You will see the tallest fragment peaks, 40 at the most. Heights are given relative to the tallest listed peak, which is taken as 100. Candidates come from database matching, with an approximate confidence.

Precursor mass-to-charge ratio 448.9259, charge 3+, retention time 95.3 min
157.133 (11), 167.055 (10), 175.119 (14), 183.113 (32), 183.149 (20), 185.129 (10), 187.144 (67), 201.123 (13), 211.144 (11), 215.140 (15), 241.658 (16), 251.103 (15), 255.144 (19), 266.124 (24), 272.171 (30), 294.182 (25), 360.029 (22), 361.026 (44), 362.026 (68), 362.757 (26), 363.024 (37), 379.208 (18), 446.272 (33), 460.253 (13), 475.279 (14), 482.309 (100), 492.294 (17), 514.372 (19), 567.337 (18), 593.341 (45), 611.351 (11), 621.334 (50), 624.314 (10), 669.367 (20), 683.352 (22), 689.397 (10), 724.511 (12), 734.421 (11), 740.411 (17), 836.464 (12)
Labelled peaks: {"482.309": "y4", "621.334": "b6", "593.341": "y5-H2O", "272.171": "y2", "266.124": "b3", "183.149": "internal-PL-CO", "255.144": "y2-NH3", "567.337": "y10-NH3(2+)", "379.208": "b4", "492.294": "b5", "241.658": "y4(2+)", "175.119": "y1", "211.144": "internal-PL", "734.421": "b7", "157.133": "internal-AI-CO", "611.351": "y5", "185.129": "internal-AI"}
Leading candidate: GHAIIEIEPLPR (0.99)
Theoretical neutral mass: 1343.7561 Da | Intensity explained: 43% | Backbone bonds with an ion: 8 of 11 | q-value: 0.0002 | Source protein: Elongation factor G (fusA, O66428) | Residues: 510-521 | Taxon: Aquifex aeolicus | Measured neutral mass: 1343.756 Da | Termini: one end was not made by the enzyme

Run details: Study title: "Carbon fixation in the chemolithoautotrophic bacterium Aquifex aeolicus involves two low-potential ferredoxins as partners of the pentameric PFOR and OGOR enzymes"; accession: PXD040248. Species: Aquifex aeolicus. enzyme=trypsin. For these measurements the instrument was Q Exactive and fragmentation was done by HCD.